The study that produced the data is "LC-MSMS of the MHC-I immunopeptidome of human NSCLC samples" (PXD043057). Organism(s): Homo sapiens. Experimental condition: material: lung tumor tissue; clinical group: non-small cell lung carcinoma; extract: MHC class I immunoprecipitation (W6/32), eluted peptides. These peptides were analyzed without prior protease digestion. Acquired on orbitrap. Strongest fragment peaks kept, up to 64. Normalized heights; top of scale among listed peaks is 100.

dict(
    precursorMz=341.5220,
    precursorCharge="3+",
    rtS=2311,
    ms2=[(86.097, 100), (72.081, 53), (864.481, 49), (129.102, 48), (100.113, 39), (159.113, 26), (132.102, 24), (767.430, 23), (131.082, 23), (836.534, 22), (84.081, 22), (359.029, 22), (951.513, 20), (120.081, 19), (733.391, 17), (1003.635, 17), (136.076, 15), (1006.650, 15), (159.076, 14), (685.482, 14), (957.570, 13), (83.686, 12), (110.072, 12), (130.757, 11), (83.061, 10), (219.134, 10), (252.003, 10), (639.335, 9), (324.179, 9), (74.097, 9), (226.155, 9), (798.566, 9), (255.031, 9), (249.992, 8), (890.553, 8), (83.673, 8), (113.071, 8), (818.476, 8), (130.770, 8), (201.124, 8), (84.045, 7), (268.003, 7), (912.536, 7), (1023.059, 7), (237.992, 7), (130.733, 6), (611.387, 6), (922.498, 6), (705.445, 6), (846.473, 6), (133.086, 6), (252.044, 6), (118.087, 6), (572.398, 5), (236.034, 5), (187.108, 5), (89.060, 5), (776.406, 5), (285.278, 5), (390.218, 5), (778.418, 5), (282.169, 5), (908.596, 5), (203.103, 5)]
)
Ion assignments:
84.045	imm E-H2O
84.081	imm K-NH3
86.097	imm L/I
131.082	a2
132.102	y1
136.076	imm Y
159.076	b2
201.124	y2-H2O
219.134	y2
639.335	y5
733.391	int(PKEKYS)
767.430	y6
846.473	y7-H2O
864.481	y7
951.513	y8
ID: ASPKEKYSL - 99%
PTMs: none
Chemical formula: C46H75N11O15
Bonds covered: 6 of 8
Protein match: Desmoplakin (DSP, P15924)
Location: 2023-2031
Residues whose order the peaks leave open: E5-Y7